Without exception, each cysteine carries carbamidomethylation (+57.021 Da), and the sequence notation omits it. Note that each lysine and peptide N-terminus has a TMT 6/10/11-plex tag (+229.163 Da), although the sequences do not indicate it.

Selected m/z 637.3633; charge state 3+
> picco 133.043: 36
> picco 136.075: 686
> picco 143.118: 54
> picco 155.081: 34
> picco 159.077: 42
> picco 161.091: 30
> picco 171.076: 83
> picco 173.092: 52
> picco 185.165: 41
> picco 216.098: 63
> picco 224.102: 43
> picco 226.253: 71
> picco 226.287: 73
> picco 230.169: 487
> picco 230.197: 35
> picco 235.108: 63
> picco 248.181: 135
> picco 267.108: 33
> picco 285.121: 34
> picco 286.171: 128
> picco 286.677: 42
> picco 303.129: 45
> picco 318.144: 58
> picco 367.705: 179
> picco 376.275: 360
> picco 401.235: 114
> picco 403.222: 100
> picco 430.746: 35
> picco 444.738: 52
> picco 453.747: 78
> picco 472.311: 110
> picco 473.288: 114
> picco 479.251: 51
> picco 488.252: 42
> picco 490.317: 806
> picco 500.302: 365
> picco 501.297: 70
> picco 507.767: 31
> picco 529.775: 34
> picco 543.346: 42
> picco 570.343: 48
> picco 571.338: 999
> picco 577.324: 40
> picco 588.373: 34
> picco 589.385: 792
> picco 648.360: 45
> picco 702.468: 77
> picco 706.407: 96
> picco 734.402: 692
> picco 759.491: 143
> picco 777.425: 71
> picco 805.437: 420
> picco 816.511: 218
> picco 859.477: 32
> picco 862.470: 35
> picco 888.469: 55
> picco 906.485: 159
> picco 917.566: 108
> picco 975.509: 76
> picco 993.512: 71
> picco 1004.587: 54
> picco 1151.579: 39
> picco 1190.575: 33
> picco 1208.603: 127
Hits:
#1 GNVAYATSTGGIVNK: 0.99
Mods: only the fixed ones; Chemical formula: C78[13C]8H142N20[15N]2O26; Monoisotopic mass: 1909.0675 Da; Backbone bonds with an ion: 13 of 14; Species: Homo sapiens; Order taken from the database: G1-N2
Fragment assignments:
376.275  y1
490.317  y2
589.385  y3
702.468  y4
759.491  y5
816.511  y6
917.566  y7
1004.587  y8
401.235  b2
500.302  b3
571.338  b4
734.402  b5
805.437  b6
906.485  b7
993.512  b8
1151.579  b10
1208.603  b11
473.288  y2-17
888.469  b7-18
975.509  b8-18
472.311  a3
543.346  a4
706.407  a5
155.081  int(AT-18)
159.077  int(TG)
173.092  int(AT)
216.098  int(TGG)
235.108  int(AY)
303.129  int(STGG)
136.075  immonium Y
230.169  cleaved tag

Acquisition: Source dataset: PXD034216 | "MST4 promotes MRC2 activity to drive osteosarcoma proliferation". Source species: Homo sapiens. The digesting enzyme was trypsin. Run on Orbitrap Fusion, fragmented with HCD.